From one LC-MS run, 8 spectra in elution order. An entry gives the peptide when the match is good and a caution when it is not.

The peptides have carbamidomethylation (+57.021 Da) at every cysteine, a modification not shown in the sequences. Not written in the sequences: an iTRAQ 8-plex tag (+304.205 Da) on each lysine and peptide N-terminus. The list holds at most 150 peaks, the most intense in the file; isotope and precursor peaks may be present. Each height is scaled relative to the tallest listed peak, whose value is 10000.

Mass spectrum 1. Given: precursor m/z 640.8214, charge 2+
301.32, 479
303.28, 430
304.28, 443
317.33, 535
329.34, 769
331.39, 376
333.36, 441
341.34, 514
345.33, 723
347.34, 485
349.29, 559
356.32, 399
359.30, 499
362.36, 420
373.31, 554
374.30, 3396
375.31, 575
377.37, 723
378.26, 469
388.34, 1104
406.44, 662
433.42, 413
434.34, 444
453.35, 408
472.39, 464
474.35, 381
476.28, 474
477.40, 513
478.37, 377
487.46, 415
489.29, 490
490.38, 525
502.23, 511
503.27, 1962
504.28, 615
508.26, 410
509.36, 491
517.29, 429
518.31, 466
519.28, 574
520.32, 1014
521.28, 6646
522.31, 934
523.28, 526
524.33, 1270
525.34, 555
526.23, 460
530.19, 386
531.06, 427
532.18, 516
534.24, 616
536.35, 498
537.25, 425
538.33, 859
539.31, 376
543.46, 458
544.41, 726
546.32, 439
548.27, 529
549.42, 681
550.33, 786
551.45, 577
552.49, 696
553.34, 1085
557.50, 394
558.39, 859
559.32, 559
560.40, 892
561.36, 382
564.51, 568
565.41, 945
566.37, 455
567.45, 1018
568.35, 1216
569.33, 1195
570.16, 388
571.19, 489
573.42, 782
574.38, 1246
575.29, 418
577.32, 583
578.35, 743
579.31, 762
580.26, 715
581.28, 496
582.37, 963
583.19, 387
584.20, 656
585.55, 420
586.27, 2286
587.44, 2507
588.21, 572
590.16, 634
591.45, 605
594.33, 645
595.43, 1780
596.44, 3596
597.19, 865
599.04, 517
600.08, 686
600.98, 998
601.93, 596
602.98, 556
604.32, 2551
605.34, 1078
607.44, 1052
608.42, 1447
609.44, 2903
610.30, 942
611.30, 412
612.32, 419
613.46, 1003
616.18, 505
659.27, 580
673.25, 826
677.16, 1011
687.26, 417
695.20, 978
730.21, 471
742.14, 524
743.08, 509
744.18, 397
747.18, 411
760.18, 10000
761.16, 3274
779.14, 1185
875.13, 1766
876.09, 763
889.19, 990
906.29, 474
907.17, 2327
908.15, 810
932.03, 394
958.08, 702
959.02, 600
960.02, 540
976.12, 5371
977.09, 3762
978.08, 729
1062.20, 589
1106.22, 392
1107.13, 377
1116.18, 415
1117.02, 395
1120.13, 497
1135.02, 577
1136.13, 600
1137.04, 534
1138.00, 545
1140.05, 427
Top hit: TDSSPN(deam)QAR [95%]
Peak annotations: 374.30 y3; 489.29 y4; 586.27 y5; 673.25 y6; 760.18 y7; 875.13 y8; 521.28 b2; 608.42 b3; 695.20 b4; 503.27 b2-H2O; 375.31 y3 iso1; 504.28 b2-H2O iso1; 522.31 b2 iso1; 761.16 y7 iso1; 876.09 y8 iso1

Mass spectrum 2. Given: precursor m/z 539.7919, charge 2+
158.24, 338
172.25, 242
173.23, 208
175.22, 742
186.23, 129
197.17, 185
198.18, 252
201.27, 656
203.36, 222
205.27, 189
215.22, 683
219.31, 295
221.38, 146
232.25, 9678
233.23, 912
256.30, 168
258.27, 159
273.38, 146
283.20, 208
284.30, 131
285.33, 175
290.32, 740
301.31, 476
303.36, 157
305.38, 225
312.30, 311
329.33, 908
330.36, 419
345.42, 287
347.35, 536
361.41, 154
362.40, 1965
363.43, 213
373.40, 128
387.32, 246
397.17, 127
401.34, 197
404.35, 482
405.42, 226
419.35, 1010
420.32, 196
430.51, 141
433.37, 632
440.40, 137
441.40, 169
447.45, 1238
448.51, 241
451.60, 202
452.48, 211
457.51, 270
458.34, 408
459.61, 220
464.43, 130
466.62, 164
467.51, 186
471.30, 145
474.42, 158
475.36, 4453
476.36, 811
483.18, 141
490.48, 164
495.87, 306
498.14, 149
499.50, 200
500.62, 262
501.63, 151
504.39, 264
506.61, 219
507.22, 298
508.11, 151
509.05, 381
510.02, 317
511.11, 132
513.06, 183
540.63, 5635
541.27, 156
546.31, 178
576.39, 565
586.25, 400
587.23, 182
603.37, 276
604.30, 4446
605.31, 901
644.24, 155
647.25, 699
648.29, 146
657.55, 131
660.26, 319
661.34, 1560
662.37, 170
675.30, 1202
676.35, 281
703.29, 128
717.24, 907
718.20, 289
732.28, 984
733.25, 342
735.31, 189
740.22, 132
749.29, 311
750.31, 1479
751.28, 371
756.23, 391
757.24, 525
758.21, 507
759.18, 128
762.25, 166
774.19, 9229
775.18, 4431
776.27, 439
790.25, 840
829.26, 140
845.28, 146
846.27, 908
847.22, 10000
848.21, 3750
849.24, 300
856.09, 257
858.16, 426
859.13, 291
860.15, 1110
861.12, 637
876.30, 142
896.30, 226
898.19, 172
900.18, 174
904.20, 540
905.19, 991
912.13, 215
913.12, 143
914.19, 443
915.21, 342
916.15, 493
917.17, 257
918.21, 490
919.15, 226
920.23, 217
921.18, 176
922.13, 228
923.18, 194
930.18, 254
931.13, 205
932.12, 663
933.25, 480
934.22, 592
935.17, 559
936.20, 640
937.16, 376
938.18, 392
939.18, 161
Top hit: GLEAGN(deam)GR [99%]
Peak annotations: 175.22 y1; 232.25 y2; 717.24 y7; 362.40 b1; 675.30 b4; 732.28 b5; 329.33 y3-H2O; 447.45 a2; 576.39 a3; 475.36 b2 or y5; 604.30 y6 or b3; 363.43 b1 iso1; 676.35 b4 iso1; 718.20 y7 iso1; 733.25 b5 iso1

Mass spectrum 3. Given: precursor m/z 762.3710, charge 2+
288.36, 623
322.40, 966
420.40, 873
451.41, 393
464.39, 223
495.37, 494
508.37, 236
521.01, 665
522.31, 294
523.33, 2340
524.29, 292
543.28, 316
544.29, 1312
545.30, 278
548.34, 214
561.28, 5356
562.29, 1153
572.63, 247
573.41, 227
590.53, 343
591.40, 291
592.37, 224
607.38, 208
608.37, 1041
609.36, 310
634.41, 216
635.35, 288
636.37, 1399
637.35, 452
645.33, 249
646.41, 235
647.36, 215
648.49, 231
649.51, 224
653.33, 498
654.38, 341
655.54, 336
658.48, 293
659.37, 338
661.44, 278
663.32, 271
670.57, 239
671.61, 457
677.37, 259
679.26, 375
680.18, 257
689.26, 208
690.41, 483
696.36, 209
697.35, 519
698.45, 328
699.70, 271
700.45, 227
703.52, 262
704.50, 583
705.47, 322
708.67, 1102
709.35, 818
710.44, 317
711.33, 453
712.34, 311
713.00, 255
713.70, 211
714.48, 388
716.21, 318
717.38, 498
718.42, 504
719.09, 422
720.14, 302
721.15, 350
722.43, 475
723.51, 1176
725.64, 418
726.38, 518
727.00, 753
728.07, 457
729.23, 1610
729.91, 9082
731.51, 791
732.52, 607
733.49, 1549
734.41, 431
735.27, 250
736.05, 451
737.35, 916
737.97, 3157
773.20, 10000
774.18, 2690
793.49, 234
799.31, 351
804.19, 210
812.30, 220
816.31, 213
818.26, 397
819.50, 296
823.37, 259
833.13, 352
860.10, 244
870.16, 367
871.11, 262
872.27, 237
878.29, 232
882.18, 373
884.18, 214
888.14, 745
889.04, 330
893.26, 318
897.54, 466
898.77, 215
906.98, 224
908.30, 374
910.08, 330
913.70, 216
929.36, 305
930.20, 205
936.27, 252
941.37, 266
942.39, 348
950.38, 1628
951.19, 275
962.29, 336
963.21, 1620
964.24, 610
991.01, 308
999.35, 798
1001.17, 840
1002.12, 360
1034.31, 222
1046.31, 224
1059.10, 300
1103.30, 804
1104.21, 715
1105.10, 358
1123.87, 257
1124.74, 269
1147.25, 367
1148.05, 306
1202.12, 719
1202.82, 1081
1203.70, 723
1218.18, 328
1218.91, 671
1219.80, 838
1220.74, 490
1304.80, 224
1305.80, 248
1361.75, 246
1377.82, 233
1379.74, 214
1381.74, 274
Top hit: W(diox)LDPDNSANR [30%]
Peak annotations: 561.28 y5; 773.20 y7; 1001.17 y9; 523.33 b1; 636.37 b2; 963.21 b5; 544.29 y5-NH3; 733.49 b3-H2O; 608.37 a2; 723.51 a3; 524.29 b1 iso1; 545.30 y5-NH3 iso1; 562.29 y5 iso1; 637.35 b2 iso1; 734.41 b3-H2O iso1; 774.18 y7 iso1; 964.24 b5 iso1; 1002.12 y9 iso1

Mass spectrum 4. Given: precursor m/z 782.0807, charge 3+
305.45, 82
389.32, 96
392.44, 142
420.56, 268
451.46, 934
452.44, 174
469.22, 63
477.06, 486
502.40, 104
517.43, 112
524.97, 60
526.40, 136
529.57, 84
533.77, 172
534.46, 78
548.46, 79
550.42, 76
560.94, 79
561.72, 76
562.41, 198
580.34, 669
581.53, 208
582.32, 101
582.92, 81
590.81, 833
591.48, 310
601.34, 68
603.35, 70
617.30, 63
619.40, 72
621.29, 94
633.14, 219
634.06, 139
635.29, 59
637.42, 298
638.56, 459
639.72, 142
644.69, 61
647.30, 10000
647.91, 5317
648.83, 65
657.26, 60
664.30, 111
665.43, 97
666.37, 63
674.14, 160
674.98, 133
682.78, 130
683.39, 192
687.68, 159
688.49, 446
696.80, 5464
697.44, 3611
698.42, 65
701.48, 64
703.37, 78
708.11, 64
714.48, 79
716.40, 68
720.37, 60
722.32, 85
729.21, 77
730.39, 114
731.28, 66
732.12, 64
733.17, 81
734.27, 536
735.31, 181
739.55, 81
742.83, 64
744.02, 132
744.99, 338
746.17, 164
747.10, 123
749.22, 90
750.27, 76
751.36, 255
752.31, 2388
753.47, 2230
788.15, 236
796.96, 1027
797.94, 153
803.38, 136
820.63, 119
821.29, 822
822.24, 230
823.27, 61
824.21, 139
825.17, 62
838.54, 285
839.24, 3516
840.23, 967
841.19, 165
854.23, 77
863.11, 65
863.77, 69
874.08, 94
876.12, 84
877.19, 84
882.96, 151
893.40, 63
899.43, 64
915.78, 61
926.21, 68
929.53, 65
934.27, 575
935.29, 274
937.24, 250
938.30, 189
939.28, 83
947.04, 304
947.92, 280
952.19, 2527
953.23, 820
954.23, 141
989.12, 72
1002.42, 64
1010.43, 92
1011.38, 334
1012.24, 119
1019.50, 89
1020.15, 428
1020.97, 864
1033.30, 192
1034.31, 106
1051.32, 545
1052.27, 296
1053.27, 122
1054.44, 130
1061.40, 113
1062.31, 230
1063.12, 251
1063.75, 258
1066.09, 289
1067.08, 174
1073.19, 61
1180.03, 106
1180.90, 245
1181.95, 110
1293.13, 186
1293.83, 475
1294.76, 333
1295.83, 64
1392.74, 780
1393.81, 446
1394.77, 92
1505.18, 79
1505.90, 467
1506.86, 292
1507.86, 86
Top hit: SGTNCLENLVISN(deam)GEK [95%]
Peak annotations: 451.46 y1; 580.34 y2; 637.42 y3; 752.31 y4; 839.24 y5; 952.19 y6; 590.81 b8^2+; 647.30 b9^2+; 1392.74 b10; 696.80 b10^2+; 1505.90 b11; 796.96 b12^2+; 821.29 y5-H2O; 452.44 y1 iso1; 581.53 y2 iso1; 822.24 y5-H2O iso1; 840.23 y5 iso1; 953.23 y6 iso1; 1393.81 b10 iso1; 1506.86 b11 iso1

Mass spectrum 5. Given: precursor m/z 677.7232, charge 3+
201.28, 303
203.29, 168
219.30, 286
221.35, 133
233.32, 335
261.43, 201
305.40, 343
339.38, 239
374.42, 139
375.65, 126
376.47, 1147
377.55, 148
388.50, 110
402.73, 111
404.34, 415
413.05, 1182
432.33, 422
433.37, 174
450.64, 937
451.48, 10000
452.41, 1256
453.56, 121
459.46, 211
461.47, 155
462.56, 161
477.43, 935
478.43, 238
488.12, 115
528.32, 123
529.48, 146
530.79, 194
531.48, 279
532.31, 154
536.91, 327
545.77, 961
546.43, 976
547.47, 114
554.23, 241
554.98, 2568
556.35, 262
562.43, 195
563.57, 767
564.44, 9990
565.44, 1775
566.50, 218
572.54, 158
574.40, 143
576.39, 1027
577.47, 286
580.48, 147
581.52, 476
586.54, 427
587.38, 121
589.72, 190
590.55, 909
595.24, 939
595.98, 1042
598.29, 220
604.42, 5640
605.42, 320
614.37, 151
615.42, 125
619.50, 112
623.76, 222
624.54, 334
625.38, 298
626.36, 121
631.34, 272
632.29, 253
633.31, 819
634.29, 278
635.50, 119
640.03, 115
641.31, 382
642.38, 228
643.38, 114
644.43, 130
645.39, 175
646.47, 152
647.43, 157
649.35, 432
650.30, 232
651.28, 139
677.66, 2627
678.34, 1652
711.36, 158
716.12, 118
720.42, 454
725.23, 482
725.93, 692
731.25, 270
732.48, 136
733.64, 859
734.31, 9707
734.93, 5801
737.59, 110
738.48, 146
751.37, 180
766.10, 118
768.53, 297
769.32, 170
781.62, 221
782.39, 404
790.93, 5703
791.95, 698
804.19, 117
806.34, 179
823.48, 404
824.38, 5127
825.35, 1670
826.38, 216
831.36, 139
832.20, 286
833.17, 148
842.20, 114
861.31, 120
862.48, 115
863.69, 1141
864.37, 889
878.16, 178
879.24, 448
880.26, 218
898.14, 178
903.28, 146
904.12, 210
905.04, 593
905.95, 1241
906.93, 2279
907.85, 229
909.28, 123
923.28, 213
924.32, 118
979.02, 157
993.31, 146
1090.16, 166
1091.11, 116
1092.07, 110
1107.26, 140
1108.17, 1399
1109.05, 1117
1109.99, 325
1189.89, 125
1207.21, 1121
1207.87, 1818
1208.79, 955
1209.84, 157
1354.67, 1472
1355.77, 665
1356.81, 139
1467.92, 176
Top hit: no reliable match

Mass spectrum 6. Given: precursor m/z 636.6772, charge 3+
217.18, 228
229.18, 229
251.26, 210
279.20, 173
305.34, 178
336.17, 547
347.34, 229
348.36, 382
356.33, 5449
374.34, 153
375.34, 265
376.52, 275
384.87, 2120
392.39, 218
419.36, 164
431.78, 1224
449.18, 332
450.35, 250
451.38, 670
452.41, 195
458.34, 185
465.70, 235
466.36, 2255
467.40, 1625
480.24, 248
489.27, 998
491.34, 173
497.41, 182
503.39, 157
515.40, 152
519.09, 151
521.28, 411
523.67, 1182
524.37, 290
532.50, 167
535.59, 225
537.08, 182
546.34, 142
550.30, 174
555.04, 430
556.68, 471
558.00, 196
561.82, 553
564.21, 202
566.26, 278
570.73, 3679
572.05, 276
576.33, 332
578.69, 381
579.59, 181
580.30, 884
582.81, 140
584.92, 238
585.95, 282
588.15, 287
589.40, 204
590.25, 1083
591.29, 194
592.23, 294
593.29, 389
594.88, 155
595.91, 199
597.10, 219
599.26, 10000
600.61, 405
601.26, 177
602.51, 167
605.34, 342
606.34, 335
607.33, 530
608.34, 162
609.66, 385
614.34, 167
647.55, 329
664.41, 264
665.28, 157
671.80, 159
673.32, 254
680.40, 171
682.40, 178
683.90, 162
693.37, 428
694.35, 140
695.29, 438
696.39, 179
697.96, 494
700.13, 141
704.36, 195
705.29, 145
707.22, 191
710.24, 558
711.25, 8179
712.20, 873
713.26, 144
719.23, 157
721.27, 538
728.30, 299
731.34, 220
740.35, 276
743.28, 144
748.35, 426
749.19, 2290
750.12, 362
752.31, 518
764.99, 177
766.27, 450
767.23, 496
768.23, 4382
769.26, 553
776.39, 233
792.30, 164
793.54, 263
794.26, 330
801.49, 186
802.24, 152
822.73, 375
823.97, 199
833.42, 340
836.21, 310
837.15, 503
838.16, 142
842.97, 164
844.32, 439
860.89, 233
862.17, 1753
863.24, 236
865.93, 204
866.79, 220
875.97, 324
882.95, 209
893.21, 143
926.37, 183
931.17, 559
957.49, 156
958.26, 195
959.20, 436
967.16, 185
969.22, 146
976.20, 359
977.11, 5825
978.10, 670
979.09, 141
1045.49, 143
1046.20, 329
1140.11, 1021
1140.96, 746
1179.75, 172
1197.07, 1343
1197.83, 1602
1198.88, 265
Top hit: SEDILDYGP(ox)FK [70%]
Peak annotations: 711.25 y3; 356.33 y3^2+; 768.23 y4; 384.87 y4^2+; 466.36 y5^2+; 523.67 y6^2+; 580.30 y7^2+; 749.19 b4; 862.17 b5; 431.78 b5^2+; 977.11 b6; 489.27 b6^2+; 570.73 b7^2+; 599.26 b8^2+; 590.25 b8-H2O^2+; 712.20 y3 iso1; 750.12 b4 iso1; 769.26 y4 iso1; 863.24 b5 iso1; 978.10 b6 iso1

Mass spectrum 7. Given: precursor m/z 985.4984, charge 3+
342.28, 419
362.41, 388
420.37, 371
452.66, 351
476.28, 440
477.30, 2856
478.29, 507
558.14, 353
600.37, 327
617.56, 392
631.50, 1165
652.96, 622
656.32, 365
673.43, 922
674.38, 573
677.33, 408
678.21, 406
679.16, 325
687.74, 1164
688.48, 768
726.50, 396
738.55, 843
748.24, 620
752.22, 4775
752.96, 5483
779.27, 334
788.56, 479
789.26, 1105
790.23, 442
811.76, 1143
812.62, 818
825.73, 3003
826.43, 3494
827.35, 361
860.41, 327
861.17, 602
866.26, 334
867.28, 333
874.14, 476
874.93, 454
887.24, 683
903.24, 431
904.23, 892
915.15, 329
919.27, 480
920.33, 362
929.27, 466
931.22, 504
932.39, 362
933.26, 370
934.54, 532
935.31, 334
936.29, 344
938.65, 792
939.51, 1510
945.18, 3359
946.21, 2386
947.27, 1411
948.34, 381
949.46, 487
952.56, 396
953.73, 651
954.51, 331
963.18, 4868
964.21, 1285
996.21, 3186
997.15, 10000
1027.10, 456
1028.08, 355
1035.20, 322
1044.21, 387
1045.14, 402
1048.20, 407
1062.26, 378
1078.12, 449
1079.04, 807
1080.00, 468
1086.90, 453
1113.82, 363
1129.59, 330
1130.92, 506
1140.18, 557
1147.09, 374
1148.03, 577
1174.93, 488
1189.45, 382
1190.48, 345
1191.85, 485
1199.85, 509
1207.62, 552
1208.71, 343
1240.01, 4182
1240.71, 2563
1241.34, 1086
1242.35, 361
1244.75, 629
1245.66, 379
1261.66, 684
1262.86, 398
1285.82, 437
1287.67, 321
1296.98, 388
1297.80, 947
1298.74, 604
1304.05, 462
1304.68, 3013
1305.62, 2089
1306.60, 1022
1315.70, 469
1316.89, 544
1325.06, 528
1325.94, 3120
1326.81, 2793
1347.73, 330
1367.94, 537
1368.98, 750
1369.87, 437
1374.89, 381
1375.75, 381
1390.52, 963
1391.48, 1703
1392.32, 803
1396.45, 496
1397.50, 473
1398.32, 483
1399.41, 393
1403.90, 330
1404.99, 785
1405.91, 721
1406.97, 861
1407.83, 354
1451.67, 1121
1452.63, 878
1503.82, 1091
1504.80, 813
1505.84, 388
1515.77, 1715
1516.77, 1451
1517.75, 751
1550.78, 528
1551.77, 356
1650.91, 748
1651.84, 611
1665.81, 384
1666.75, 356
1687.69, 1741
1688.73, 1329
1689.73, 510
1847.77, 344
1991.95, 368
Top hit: GDTVARPLFLEFPEDPSTW(ox)SVDR [80%]; alternatively GDTVARPLFLEFPEDP(ox)STWSVDR [5%]
The peaks do not settle the modification site.
Peak annotations under the best match: 476.28 y4; 779.27 y6; 963.18 y8; 1207.62 y10; 1304.68 y11; 652.96 y11^2+; 1451.67 y12; 726.50 y12^2+; 362.41 b1; 477.30 b2; 677.33 b4; 1261.66 b9; 631.50 b9^2+; 1374.89 b10; 687.74 b10^2+; 1503.82 b11; 752.22 b11^2+; 1650.91 b12; 826.43 b12^2+; 1991.95 b15; 996.21 b15^2+; 1045.14 b16^2+; 1390.52 b22^2+; 1244.75 b9-NH3; 1240.01 y21^2+ or b19^2+; 478.29 b2 iso1; 964.21 y8 iso1; 1208.71 y10 iso1; 1245.66 b9-NH3 iso1; 1305.62 y11 iso1; 1375.75 b10 iso1; 1452.63 y12 iso1; 1504.80 b11 iso1; 1651.84 b12 iso1

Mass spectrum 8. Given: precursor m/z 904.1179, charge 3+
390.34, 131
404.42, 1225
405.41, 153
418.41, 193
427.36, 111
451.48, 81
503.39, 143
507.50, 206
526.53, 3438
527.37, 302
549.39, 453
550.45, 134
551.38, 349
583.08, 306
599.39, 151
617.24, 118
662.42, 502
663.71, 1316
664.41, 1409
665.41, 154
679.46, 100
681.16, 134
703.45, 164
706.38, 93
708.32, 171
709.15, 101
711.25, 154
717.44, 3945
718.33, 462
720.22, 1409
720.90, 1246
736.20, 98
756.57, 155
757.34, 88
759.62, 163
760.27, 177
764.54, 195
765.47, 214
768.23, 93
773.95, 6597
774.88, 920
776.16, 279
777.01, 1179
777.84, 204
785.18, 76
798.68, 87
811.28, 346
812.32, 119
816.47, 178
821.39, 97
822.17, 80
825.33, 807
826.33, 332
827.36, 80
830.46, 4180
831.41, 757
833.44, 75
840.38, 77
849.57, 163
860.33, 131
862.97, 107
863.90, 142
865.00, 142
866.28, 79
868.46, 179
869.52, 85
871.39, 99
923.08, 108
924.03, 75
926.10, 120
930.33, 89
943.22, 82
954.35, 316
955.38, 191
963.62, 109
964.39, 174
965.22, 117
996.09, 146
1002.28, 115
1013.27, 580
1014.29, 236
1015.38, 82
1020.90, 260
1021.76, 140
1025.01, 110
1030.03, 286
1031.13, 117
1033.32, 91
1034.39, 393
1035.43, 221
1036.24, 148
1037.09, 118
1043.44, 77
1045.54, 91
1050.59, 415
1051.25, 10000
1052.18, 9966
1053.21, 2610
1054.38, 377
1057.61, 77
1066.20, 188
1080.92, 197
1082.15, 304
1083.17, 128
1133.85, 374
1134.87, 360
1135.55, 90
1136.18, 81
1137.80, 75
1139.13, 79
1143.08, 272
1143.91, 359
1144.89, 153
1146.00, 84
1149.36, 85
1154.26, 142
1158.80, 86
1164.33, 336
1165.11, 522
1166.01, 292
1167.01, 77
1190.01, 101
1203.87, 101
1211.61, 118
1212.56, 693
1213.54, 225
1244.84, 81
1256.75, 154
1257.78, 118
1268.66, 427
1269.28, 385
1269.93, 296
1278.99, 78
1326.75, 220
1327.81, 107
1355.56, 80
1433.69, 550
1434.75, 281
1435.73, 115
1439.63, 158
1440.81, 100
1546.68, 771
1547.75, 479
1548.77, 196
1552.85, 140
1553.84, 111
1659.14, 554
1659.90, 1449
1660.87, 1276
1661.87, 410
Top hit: VFIM(diox)DSCDELIPEYLNFIR [85%]
Peak annotations: 549.39 y4; 662.42 y5; 825.33 y6; 954.35 y7; 1051.25 y8; 526.53 y8^2+; 583.08 y9^2+; 404.42 b1; 551.38 b2; 664.41 b3; 1433.69 b9; 717.44 b9^2+; 1546.68 b10; 773.95 b10^2+; 1659.90 b11; 830.46 b11^2+; 1268.66 b18^2+; 405.41 b1 iso1; 550.45 y4 iso1; 665.41 b3 iso1; 826.33 y6 iso1; 955.38 y7 iso1; 1434.75 b9 iso1; 1547.75 b10 iso1; 1660.87 b11 iso1

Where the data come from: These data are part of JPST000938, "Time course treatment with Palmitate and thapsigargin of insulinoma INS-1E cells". The origin of the sample is Rattus rattus. Experimental condition: material: INS-1E insulinoma cells; strain: INS-1E. Protease for the digest: trypsin. Instrument: LTQ Orbitrap Velos, CID. The fragment scans are low resolution (about ±0.5 m/z).